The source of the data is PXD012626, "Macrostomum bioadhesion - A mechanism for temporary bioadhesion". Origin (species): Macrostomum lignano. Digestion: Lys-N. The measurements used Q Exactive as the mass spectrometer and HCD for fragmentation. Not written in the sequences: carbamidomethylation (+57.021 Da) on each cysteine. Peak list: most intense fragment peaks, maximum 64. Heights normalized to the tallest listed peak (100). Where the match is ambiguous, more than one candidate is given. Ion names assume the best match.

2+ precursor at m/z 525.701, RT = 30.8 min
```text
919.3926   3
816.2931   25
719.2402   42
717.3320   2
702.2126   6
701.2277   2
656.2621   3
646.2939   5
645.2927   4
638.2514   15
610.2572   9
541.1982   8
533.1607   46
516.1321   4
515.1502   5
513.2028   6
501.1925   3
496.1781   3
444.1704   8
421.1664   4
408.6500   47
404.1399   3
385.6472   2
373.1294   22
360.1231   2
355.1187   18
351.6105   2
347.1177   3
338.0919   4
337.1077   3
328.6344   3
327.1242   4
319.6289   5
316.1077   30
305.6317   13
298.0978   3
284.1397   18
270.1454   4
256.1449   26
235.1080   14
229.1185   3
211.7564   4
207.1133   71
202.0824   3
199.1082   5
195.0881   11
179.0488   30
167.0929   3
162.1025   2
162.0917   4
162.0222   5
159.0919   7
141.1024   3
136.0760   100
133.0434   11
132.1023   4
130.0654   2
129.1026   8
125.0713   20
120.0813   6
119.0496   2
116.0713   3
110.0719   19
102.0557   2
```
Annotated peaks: y1 179.0488; y2 316.1077; y3 373.1294; y4 533.1607; y5 719.2402; y5++ 360.1231; y6 816.2931; y6++ 408.6500; y7++ 444.1704; b2 235.1080; y2-H2O 298.0978; y3-H2O 355.1187; y4-H2O 515.1502; a2 207.1133; int GH-CO 167.0929; int GH 195.0881; int PW-CO 256.1449; int PW 284.1397; int WC 347.1177; int WCG 404.1399; int PWCG 501.1925; int WCGH 541.1982; int PWCGH 638.2514; imm H 110.0719; imm C(cam) 133.0434; imm Y 136.0760; imm W 159.0919
Top candidate: YAPWCGHC (secure, 99%)
Mods: only the fixed ones
Chemical formula: C46H59N13O12S2
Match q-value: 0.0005
Termini: one end was not made by the enzyme
Residues the ladder does not order: none